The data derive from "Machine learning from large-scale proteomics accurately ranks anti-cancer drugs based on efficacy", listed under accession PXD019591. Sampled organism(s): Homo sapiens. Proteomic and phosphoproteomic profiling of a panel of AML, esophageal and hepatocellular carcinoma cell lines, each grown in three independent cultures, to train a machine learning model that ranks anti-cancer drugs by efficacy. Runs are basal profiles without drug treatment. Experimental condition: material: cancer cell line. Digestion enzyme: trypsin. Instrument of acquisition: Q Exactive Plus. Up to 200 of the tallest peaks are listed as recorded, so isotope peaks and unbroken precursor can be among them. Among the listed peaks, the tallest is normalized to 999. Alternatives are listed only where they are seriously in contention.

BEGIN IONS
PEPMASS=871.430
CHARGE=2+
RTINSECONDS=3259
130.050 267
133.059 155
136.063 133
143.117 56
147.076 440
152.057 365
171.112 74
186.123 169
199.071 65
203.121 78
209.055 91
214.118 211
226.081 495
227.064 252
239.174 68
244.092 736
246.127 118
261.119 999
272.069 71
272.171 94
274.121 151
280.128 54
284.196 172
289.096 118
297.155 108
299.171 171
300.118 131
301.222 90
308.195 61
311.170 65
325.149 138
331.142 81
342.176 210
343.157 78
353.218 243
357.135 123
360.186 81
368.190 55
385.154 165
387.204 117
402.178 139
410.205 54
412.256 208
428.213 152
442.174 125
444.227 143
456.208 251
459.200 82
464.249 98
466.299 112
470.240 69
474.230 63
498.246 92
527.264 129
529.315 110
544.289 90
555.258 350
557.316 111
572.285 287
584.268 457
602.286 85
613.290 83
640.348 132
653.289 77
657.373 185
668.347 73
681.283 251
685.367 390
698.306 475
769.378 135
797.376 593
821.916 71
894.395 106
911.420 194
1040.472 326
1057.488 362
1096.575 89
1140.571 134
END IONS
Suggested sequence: LGLQC[+57.0215]LPSDGVQNVNQ (0.99)
Mods: carbamidomethylation on C5
Chemical formula: C72H120N22O26S
Calculated monoisotopic mass: 1740.8465 Da
Explained intensity: 46%
Bond coverage: 10 of 15
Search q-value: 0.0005
Annotation:
130.050  y1-NH3
143.117  a2
147.076  y1
171.112  b2
244.092  y2-NH3
261.119  y2
284.196  b3
299.171  internal GLQ
300.118  internal PSD
342.176  y3-H2O
343.157  y3-NH3
360.186  y3
402.178  internal LQC[+57.0215]
412.256  b4
456.208  internal PSDGV
459.200  internal GLQC[+57.0215]
474.230  y4
544.289  a5
555.258  b5-NH3
572.285  b5
584.268  internal PSDGVQ
602.286  y5
657.373  a6
668.347  b6-NH3
685.367  b6
1057.488  y10
1140.571  b11